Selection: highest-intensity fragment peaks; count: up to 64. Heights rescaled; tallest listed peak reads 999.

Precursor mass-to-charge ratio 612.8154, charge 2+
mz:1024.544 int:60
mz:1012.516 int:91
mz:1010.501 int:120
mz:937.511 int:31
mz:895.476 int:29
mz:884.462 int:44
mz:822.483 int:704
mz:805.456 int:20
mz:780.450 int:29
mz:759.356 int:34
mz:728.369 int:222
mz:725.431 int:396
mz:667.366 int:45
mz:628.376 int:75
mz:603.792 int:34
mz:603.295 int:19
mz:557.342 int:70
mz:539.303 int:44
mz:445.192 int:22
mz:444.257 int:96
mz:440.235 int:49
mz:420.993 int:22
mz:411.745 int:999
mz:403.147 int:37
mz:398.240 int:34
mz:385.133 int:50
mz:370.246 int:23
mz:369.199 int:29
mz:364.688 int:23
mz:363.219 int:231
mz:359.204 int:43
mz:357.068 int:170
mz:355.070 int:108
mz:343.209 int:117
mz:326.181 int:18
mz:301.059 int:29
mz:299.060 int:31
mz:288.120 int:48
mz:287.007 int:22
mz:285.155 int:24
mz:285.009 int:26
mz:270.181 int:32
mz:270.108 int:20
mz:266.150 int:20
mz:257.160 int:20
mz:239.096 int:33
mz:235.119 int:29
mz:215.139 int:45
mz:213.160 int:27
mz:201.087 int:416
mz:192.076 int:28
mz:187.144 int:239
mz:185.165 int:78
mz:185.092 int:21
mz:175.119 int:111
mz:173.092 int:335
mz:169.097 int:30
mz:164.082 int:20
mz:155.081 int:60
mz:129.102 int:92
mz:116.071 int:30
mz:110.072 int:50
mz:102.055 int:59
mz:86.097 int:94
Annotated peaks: y1 175.119 | y3 343.209 | y4 444.257 | y5 557.342 | y6 628.376 | y7 725.431 | y7++ 363.219 | y8 822.483 | y8++ 411.745 | y9 937.511 | y10 1024.544 | b2 201.087 | b3 288.120 | b4 403.147 | y3-NH3 326.181 | y8-NH3 805.456 | b3-H2O 270.108 | b4-H2O 385.133 | a2 173.092 | int PA 169.097 | int PPA 266.150 | Imm-L/I 86.097 | Imm-E 102.055
Proposed peptide: AESDPPALTPAR, 0.99
Molecular formula: C52H85N15O19; Calculated monoisotopic mass: 1223.6146 Da; Error: +1.3 ppm; Matched intensity: 65%; Bonds covered: 9 of 11; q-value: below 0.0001; Source protein: CRISPR-associated protein (FRAAL0453, Q0RTH0); Protein positions: 89-100; Measured neutral mass: 1223.616 Da
Likely interfering peptide: TIDDLQVAGHR (2+), giving b2 215.139 | y3 369.199 | y4 440.235 | b4 445.192 | y5 539.303 | y6 667.366 | y7 780.450 | y8 895.476 | y9 1010.501

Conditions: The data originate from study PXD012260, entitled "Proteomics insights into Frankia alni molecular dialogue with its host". Species of origin: Frankia alni ACN14a. Enzyme: trypsin. Measured on Q Exactive.